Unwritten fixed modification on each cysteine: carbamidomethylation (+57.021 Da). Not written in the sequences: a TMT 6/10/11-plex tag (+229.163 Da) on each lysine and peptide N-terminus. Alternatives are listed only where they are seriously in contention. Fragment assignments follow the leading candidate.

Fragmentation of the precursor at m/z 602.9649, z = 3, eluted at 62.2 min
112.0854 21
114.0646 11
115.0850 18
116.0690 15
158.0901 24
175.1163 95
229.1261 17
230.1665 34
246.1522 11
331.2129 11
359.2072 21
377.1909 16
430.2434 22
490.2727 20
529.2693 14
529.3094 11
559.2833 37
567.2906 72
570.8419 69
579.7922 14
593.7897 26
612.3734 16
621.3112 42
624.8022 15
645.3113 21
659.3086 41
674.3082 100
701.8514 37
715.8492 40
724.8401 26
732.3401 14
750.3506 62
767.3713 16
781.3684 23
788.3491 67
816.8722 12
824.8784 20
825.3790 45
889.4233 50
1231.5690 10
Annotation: 674.31 (b4) | 175.12 (y1) | 567.29 (y9^2+) | 788.35 (b5) | 750.35 (y6) | 889.42 (y7-NH3) | 621.31 (y5) | 659.31 (b9^2+) | 715.85 (b10^2+) | 559.28 (b3) | 230.17 (intact tag) | 724.84 (y12^2+) | 593.79 (b8^2+) | 158.09 (y1-NH3) | 781.37 (b11^2+) | 430.24 (b2) | 359.21 (b1) | 112.09 (imm. R-NH3) | 490.27 (y4) | 229.13 (y2-NH3) | 377.19 (y3) | 624.80 (y10^2+) | 529.27 (b7^2+) | 732.34 (y6-H2O) | 331.21 (a1) | 246.15 (y2) | 1231.57 (y10-NH3)
ID: EAEDNIREMLMAR
P(correct): 99%
Theoretical neutral mass: 1805.8967 Da; Bond coverage: 11 of 12; Protein: Prefoldin subunit 1 (Pfdn1, Q9CWM4); Taxon: Mus musculus

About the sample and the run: Species: Mus musculus. Recorded for this sample: run type: fraction series; material: striatum; mixed conditions: vehicle + L-dopa and sitagliptin + L-dopa; fraction: fraction 09. Peptides were generated by digestion with trypsin. The mass spectrometer used was Orbitrap Exploris 240, with HCD as the fragmentation method.